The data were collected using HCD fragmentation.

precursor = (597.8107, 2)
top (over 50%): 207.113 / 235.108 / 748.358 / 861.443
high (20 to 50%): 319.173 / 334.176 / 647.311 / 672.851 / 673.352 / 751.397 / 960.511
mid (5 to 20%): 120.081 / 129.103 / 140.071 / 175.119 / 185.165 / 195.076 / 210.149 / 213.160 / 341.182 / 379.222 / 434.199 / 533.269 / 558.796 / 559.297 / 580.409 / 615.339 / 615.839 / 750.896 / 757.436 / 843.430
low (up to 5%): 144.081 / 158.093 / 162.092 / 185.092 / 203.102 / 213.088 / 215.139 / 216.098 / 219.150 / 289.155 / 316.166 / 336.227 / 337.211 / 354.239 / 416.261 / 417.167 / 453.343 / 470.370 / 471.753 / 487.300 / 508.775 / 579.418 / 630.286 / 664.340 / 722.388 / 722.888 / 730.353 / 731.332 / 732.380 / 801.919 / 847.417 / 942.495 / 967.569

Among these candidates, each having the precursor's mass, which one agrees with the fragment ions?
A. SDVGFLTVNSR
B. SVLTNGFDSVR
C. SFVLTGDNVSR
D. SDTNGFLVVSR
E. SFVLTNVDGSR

Option: E; peptide: SFVLTNVDGSR.

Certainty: near certain, 99%
Peak identities:
207.113 → a2+
235.108 → b2+
748.358 → y7+
861.443 → y8+
319.173 → y3+
960.511 → y9+
334.176 → b3+
647.311 → y6+
434.199 → y4+
120.081 → imm F
533.269 → y5+
175.119 → y1+
185.165 → int. VL-CO
843.430 → y8-H2O+
213.160 → int. VL
471.753 → y9-H2O++
216.098 → int. TN
731.332 → y7-NH3+
942.495 → y9-H2O+
630.286 → y6-NH3+
158.093 → y1-NH3+
215.139 → int. LT
316.166 → b3-H2O+
730.353 → y7-H2O+